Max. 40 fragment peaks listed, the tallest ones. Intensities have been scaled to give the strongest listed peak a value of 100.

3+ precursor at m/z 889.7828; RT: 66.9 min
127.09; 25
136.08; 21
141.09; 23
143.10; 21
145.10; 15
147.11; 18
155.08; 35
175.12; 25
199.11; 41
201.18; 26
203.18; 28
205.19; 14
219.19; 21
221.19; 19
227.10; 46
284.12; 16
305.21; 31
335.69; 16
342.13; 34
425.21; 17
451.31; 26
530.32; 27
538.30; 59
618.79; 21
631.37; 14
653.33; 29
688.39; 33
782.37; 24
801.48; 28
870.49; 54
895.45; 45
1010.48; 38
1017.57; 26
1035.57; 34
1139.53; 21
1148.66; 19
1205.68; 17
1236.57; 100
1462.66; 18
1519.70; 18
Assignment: [+304.2054]-PQTGLSFLGPEPEDLEDLYSR
Conf.: 99%
Modifications: an iTRAQ 8-plex tag on the N-terminus
Calculated monoisotopic mass: 2666.3382 Da
Precursor mass error: -4.4 ppm
Matched intensity: 78%
Bonds covered: 16 of 20
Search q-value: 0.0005
Protein: 26S proteasome regulatory subunit 6B (PSMC4, A0A8D1JQW4)
Residues: 23-43
Species: Sus scrofa
Measured neutral mass: 2666.327 Da
Residues whose order the peaks leave open: P1-Q2, S6-F7, P10-E11, Y19-S20
Fragment ions:
127.09; 25 int. GP-28
136.08; 21 Y immonium
141.09; 23 unassigned
143.10; 21 unassigned
145.10; 15 unassigned
147.11; 18 unassigned
155.08; 35 int. GP
175.12; 25 y1
199.11; 41 int. PE-28
201.18; 26 unassigned
203.18; 28 unassigned
205.19; 14 unassigned
219.19; 21 unassigned
221.19; 19 unassigned
227.10; 46 int. PE
284.12; 16 int. GPE
305.21; 31 unassigned
335.69; 16 unassigned
342.13; 34 int. PED
425.21; 17 y3
451.31; 26 unassigned
530.32; 27 b2
538.30; 59 y4
618.79; 21 y10(2+)
631.37; 14 b3
653.33; 29 y5
688.39; 33 b4
782.37; 24 y6
801.48; 28 b5
870.49; 54 b6-18
895.45; 45 y7
1010.48; 38 y8
1017.57; 26 b7-18
1035.57; 34 b7
1139.53; 21 y9
1148.66; 19 b8
1205.68; 17 b9
1236.57; 100 y10
1462.66; 18 y12
1519.70; 18 y13

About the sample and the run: Derived from Sus scrofa domesticus. Digestion of the proteins employed trypsin. Instrument: Orbitrap Fusion (fragmentation by HCD).